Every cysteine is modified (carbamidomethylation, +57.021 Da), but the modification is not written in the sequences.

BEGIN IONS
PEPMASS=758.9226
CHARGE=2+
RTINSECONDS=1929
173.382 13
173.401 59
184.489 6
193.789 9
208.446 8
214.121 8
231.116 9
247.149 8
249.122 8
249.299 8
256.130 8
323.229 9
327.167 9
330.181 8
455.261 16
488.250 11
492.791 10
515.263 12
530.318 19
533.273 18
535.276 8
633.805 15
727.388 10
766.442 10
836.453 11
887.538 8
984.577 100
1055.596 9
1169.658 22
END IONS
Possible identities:
- FTVNAPASAKPITSL (prob. 0.90)
Modified residues: none; Theoretical neutral mass: 1515.8297 Da; Bond coverage: 4 of 14; Observed mass: 1515.831 Da; Order not fixed by the main ion series: F1-T2, N4-A5, P6-K10, P11-L15
Peaks accounted for:
984.577  y10
1169.658  y12
530.318  y5
533.273  b5
455.261  int. PASAK
515.263  b5-H2O
492.791  y10²⁺
327.167  int. APAS
231.116  b2-H2O
330.181  b3-H2O
249.122  b2
214.121  int. VN
256.130  int. PAS

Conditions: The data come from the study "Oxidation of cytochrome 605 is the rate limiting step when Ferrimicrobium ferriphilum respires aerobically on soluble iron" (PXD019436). The sample was sourced from Ferrimicrobium acidiphilum DSM 19497. Experimental condition: run type: fraction series; strain: DSM 19497; material: cells; fraction: basic reverse phase fraction 11. The peptides come from proteins digested with trypsin. Spectra were recorded on Orbitrap Fusion using HCD fragmentation.